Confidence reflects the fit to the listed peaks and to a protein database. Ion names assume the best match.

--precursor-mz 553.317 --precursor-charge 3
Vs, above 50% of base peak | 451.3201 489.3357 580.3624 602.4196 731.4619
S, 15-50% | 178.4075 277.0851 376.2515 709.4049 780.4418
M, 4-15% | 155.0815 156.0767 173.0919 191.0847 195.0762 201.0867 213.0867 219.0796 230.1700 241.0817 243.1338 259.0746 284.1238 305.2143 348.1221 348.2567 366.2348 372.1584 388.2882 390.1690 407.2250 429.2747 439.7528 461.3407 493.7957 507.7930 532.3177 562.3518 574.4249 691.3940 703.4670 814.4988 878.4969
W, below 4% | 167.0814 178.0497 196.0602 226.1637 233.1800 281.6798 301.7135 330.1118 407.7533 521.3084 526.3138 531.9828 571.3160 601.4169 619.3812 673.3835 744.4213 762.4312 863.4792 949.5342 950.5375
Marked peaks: 451.3201 y1 +K(+304.21), 226.1637 y1++, 580.3624 y2 +E, 709.4049 y3 +E, 780.4418 y4 +A, 376.2515 b1 +(+304.21)-A, 489.3357 b2 +L, 602.4196 b3 +L, 731.4619 b4 +E, 878.4969 b5 +M(+15.99), 949.5342 b6 +A, 562.3518 y2-H2O, 281.6798 y2-H2O++, 691.3940 y3-H2O, 762.4312 y4-H2O, 863.4792 y5-CH4SO, 814.4988 b5-CH4SO, 348.2567 a1, 461.3407 a2, 574.4249 a3, 703.4670 a4, 531.9828 prec-CH4SO+++, 173.0919 int AE-CO, 191.0847 int M(+15.99)A-CO, 201.0867 int AE, 219.0796 int M(+15.99)A, 243.1338 int LE, 259.0746 int EM(+15.99)-H2O, 277.0851 int EM(+15.99), 330.1118 int EM(+15.99)A-H2O, 348.1221 int EM(+15.99)A, 372.1584 int LEM(+15.99)-H2O, 390.1690 int LEM(+15.99), 305.2143 cleaved tag, 950.5375 b6 13C
Best candidate: (+304.21)-ALLEM(+15.99)AEEK(+304.21)
Certainty: 99%
Alternative assignments: none in contention
Elemental formula: C60[13C]14H126N12[15N]4O23S
Intensity explained: 82%
From protein: Alpha-taxilin (TXLNA, P40222)
Species: Homo sapiens

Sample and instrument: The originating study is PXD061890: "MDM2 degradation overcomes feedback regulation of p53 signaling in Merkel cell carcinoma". Species of origin: Homo sapiens. Digest: trypsin. Instrument = Orbitrap Fusion Lumos; fragmentation = HCD.